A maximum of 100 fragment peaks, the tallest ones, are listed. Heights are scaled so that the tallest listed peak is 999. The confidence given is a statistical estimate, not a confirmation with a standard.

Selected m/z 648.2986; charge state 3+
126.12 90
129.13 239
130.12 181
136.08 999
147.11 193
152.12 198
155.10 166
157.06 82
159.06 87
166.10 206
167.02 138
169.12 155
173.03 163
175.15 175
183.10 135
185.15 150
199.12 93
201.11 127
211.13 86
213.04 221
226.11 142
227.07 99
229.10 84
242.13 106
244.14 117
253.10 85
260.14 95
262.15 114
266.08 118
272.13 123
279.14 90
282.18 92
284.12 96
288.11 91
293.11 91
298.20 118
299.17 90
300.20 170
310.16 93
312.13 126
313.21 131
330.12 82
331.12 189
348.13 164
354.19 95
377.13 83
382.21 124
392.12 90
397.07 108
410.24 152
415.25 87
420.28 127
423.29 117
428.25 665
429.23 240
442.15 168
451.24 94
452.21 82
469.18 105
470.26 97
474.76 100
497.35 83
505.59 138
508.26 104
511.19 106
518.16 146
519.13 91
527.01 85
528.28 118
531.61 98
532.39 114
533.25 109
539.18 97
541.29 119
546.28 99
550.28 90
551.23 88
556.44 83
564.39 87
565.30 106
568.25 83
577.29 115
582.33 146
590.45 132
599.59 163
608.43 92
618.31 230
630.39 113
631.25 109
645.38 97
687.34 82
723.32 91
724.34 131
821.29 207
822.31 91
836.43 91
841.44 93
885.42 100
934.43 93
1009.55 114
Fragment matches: 147.11 [y1 +K], 331.12 [y3 +PS], 428.25 [y4 +P], 541.29 [y5 +L], 841.44 [y8 +GQD], 1009.55 [y10 +PA], 213.04 [b2 +DP], 300.20 [b3 +S], 821.29 [b7], 934.43 [b8 +L], 129.13 [y1-H2O], 313.21 [y3-H2O], 410.24 [y4-H2O], 723.32 [b7-H3PO4], 272.13 [a3], 429.23 [y4 isotope], 822.31 [b7 isotope]
Best hit: DPSPS(+79.97)QELPAGQDLPPSK (70%) or DPS(+79.97)PSQELPAGQDLPPSK (25%)
Source protein: Regulator of G-protein signaling 3 (Rgs3, Q9DC04) | Protein's organism: Mus musculus | Precursor neutral mass: 1941.874 Da

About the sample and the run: Taxonomy: Mus musculus. The peptides were measured on Orbitrap Fusion Lumos. Fragment tolerance: 0.5 m/z.